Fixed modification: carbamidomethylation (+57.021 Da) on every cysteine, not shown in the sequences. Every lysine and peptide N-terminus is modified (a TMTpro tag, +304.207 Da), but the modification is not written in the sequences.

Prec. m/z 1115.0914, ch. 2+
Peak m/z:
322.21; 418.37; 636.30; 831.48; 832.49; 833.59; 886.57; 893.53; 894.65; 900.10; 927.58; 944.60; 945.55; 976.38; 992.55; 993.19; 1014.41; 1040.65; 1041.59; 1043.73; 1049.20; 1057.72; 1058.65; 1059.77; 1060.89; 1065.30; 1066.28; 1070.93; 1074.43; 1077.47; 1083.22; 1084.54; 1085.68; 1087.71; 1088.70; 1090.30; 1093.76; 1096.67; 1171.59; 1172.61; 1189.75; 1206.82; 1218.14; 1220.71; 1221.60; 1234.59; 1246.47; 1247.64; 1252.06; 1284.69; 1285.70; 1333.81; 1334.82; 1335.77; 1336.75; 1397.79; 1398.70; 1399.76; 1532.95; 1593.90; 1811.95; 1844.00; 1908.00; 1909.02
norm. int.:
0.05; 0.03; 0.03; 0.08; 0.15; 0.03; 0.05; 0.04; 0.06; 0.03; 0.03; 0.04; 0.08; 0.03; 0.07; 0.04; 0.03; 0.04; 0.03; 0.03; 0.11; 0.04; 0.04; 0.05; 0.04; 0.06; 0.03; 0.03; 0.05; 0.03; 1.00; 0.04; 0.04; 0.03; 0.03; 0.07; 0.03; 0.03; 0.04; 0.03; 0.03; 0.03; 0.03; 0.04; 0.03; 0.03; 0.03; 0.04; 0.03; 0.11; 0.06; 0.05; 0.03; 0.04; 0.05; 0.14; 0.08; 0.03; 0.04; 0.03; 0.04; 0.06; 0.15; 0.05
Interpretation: LAM[Oxidation]QEFMILPVGAAN[Deamidated]FR
Reliability: 98%
Chemical formula: C95[13C]7H162N22[15N]2O27S2
Precursor error: +1.1 ppm
Intensity explained: 29%
Species: Homo sapiens
Precursor neutral mass: 2228.168 Da
Stretches of unproven order: A2-E5, P10-N15, F16-R17
Peaks accounted for: 322.21 [y_2]; 832.49 [y_8]; 945.55 [y_9]; 1058.65 [y_10]; 1189.75 [y_11]; 1336.75 [y_12]; 1811.95 [y_16]; 418.37 [b_1]; 893.53 [b_5]; 1171.59 [b_7]; 1284.69 [b_8]; 1397.79 [b_9]; 1908.00 [b_15]; 927.58 [y_9-18]; 833.59 [y_8 13C]; 1285.70 [b_8 13C]; 1398.70 [b_9 13C]; 1909.02 [b_15 13C]

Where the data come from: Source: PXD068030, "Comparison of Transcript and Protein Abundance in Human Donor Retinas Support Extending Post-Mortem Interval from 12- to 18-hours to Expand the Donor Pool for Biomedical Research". Taxon: Homo sapiens. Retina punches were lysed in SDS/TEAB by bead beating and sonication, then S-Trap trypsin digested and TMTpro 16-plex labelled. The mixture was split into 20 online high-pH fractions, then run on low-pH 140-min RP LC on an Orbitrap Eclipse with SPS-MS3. Conditions of this sample: material: retina (macular punch inferior to fovea); mixed in multiplex: post-mortem interval 12 h and 18 h, 7 donors; fraction: high pH fraction 29% acetonitrile. Protease for the digest: trypsin. Fragment spectra were generated by CID and measured on Orbitrap Eclipse. Fragment tolerance: 0.5 m/z.